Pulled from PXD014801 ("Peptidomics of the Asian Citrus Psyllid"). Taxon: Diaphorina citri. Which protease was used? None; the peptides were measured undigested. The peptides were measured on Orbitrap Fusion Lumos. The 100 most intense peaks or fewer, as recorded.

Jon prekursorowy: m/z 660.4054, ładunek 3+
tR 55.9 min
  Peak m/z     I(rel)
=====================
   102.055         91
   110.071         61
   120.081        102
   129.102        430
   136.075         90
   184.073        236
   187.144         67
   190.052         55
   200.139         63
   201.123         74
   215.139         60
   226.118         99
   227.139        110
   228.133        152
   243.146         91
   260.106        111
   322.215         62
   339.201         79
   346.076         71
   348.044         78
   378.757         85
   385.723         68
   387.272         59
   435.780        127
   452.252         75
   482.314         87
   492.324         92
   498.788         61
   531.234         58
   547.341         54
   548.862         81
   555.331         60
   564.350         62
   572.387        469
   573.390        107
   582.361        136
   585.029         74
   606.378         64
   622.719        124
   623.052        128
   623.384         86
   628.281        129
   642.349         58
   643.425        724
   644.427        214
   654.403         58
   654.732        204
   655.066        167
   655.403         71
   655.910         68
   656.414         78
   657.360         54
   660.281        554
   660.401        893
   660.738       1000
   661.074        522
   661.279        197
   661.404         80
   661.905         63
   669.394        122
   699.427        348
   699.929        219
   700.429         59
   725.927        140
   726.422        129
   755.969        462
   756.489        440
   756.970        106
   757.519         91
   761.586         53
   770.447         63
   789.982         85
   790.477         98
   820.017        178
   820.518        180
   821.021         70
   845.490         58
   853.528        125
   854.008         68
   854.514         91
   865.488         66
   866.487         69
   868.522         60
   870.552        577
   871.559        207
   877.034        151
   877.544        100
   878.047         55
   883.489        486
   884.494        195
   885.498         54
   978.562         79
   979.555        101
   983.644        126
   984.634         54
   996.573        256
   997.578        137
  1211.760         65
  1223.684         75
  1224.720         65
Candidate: [+42.0106]-ALNKLSVDLLNLAGKRVL (prob. 0.99)
Elemental formula: C89H159N25O25
Theoretical neutral mass: 1978.1939 Da
Explained intensity: 69%
Bond coverage: 14 of 17
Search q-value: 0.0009
Source protein: Phosphoglycerate kinase (LOC103510946, A0A1S3D5F9)
Protein's organism: Diaphorina citri
Precursor neutral mass: 1978.194 Da
Explained peaks: 200.14 [int LN-CO], 201.12 [int LS], 227.14 [b2], 228.13 [int LN], 243.15 [int NK], 322.22 [y6++], 378.76 [y7++], 387.27 [y3], 435.78 [y8++], 452.25 [b4-NH3], 492.32 [y9++], 498.79 [b9++], 548.86 [y10++], 555.33 [b10++], 564.35 [b5-H2O], 572.39 [y5], 573.39 [y5 iso1], 582.36 [b5], 585.03 [y16+++], 606.38 [y11++], 622.72 [y17+++], 623.05 [y17+++ iso1], 623.38 [y17+++ iso2], 643.43 [y6], 644.43 [y6 iso1], 654.40 [parent-H2O+++], 654.73 [parent-NH3+++], 655.07 [parent-NH3+++ iso1], 655.40 [parent-NH3+++ iso2], 660.40 [parent+++], 660.74 [parent+++ iso1], 661.07 [parent+++ iso2], 661.40 [parent+++ iso3], 669.39 [b6], 699.43 [y13++], 699.93 [y13++ iso1], 700.43 [y13++ iso2], 755.97 [y14++], 820.02 [y15++], 820.52 [y15++ iso1], 821.02 [y15++ iso2], 853.53 [y8-NH3], 865.49 [b8-H2O], 866.49 [b8-H2O iso1], 868.52 [y16-NH3++], 870.55 [y8], 871.56 [y8 iso1], 877.03 [y16++], 883.49 [b8], 884.49 [b8 iso1], 885.50 [b8 iso2], 978.56 [b9-H2O], 979.56 [b9-NH3], 983.64 [y9], 996.57 [b9], 997.58 [b9 iso1], 1211.76 [y11], 1223.68 [b11]